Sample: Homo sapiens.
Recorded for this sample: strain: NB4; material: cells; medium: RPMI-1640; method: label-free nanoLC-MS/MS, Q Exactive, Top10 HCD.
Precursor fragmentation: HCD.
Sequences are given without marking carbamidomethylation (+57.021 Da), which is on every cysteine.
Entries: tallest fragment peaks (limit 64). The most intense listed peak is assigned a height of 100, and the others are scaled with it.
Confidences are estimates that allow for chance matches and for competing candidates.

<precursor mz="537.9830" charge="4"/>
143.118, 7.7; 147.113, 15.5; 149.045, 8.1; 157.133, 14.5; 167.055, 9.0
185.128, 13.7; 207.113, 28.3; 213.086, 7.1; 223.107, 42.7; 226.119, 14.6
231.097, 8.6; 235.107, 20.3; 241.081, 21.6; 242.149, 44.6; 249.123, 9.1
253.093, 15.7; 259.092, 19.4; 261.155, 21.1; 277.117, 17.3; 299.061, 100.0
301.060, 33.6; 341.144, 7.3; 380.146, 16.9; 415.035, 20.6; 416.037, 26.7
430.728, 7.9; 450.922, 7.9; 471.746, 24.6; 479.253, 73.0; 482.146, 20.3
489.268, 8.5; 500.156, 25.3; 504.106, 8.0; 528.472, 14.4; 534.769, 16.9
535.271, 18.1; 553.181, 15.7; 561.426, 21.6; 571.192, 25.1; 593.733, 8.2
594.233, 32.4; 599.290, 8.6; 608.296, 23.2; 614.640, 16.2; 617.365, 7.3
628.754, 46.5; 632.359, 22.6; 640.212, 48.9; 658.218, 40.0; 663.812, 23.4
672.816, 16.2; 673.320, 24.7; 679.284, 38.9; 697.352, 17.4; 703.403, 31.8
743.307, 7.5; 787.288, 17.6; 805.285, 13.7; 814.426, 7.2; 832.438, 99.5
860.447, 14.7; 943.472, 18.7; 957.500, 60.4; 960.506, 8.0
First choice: HDCSASFEEEPGADKVENK
Conf.: 99%
Calculated monoisotopic mass: 2147.9066 Da
Order not fixed by the main ion series: H1-D2, C3-S4, G12-D14, V16-E17
What each peak is:
| m/z | ion |
|---|---|
| 479.253 | y9²⁺ |
| 957.500 | y9 |
| 640.212 | b6-H2O |
| 658.218 | b6 |
| 500.156 | b4 |
| 571.192 | b5 |
| 673.320 | y12²⁺+i |
| 663.812 | y12-H2O²⁺ |
| 608.296 | y11²⁺ |
| 261.155 | y2 |
| 482.146 | b4-H2O |
| 535.271 | y10-H2O²⁺+i |
| 787.288 | b7-H2O |
| 534.769 | y10-H2O²⁺ |
| 672.816 | y12²⁺ |
| 553.181 | b5-H2O |
| 253.093 | b2 |
| 147.113 | y1 |
| 860.447 | y8 |
| 226.119 | int(PGA) |
| 805.285 | b7 |
| 599.290 | y11-H2O²⁺ |
| 489.268 | y4 |
| 430.728 | y8²⁺ |
| 617.365 | y5 |
| 341.144 | int(PGAD) |